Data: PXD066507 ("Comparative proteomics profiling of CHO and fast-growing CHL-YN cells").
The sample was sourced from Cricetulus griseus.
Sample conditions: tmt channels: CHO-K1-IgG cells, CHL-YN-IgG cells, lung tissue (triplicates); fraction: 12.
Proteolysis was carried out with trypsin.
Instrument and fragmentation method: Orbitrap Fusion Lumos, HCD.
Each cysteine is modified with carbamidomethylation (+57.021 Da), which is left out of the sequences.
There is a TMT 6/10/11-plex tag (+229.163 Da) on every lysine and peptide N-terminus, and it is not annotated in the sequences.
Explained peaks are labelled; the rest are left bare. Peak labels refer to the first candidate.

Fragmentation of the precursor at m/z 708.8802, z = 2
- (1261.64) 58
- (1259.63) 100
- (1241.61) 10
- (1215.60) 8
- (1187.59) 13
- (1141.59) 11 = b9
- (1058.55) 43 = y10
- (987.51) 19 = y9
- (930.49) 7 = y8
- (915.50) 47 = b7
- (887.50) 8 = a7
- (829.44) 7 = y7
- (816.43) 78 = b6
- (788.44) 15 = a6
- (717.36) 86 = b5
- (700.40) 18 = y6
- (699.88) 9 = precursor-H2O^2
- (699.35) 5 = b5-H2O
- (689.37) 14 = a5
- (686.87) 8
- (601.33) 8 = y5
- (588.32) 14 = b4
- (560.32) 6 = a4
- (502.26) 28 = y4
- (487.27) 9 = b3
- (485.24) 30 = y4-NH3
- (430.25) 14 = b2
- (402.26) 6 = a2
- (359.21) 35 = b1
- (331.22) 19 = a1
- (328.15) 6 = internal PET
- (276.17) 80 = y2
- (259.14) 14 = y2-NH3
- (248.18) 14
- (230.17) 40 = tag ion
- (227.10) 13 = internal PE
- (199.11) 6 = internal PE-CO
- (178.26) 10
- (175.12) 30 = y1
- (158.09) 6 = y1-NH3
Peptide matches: {"EAGTEVVPETR": "99%"}
Modifications: only the fixed ones; Molecular formula: C57[13C]4H102N15[15N]O22; Monoisotopic mass: 1415.7459 Da; Mass error: -0.0 ppm; Cleavages seen: 9 of 10; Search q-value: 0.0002; Observed mass: 1415.746 Da; Order not fixed by the main ion series: P8-E9